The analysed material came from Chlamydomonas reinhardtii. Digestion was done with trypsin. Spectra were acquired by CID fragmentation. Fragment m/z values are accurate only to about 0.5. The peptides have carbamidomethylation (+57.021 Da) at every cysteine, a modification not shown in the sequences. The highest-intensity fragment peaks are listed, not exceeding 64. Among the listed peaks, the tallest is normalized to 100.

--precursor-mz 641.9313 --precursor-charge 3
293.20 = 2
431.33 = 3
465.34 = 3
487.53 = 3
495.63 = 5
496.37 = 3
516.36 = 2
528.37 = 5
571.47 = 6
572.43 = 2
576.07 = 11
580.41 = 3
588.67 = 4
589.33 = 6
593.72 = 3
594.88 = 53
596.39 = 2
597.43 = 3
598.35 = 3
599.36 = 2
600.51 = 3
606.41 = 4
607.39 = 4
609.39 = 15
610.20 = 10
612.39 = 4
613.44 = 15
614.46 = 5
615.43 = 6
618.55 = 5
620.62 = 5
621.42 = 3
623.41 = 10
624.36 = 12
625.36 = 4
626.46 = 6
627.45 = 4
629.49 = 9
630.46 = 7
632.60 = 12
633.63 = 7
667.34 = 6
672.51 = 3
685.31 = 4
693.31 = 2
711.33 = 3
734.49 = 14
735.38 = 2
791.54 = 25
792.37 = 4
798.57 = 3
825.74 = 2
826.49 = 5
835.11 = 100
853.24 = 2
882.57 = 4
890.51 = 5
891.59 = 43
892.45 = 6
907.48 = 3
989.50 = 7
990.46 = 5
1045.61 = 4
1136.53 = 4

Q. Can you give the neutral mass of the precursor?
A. By the relation M = (m/z − 1.00728) × 3, M is 1922.772 Da.

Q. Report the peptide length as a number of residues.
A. 17 residues in total.

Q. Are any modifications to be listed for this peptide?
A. No.

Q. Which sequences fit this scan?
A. AAISNWMCHDASDACSK
Match confidence: near certain

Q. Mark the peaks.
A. 465.34 is y4, 667.34 is y6 +SD, 853.24 is y8 +DA, 576.07 is y10²⁺ +CH, 734.49 is y12²⁺ +WM, 791.54 is y13²⁺ +N, 835.11 is y14²⁺ +S, 891.59 is y15²⁺ +I, 594.88 is y15³⁺, 593.72 is b10²⁺, 629.49 is b11²⁺ +A, 632.60 is y11-H2O²⁺ or y11-NH3²⁺

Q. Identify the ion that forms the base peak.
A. For m/z 835.11, the assignment is y14²⁺: the last 14 residues (SNWMCHDASDACSK), charge 2+.

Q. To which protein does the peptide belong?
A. Saposin B-type domain-containing protein (CHLRE_03g151700v5, A8J2L8), residues 151 to 167.

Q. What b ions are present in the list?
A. b10 and b11.